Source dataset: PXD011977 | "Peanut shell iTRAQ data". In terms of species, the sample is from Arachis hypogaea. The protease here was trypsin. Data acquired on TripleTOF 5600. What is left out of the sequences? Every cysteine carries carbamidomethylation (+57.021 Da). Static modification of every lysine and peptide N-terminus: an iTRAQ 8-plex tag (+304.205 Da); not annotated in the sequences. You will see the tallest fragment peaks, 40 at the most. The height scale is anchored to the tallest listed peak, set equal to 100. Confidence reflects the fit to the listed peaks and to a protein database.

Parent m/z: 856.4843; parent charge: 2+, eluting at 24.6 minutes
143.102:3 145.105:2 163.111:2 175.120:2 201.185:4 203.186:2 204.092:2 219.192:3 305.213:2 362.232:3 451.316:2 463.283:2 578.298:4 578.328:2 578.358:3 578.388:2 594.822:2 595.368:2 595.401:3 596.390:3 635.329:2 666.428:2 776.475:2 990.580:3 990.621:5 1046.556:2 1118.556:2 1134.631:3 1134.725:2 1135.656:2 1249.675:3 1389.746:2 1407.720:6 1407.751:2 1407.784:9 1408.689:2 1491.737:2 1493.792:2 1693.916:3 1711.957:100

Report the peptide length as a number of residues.
It contains 14 residues.

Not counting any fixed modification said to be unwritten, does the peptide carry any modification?
No modifications to list.

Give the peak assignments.
y1 175.120
cleaved tag 305.213
b1 362.232
b2 463.283
b3 578.298
y5-NH3 578.358
y5 595.401
b4 635.329
y6 666.428
y9 990.621
b8 1046.556
y12 1249.675
b12-NH3 1407.751
precursor 1711.957

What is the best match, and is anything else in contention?
GTDGSPLNAPPLIR (confidence 0.99)

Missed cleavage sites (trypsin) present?
No site was missed.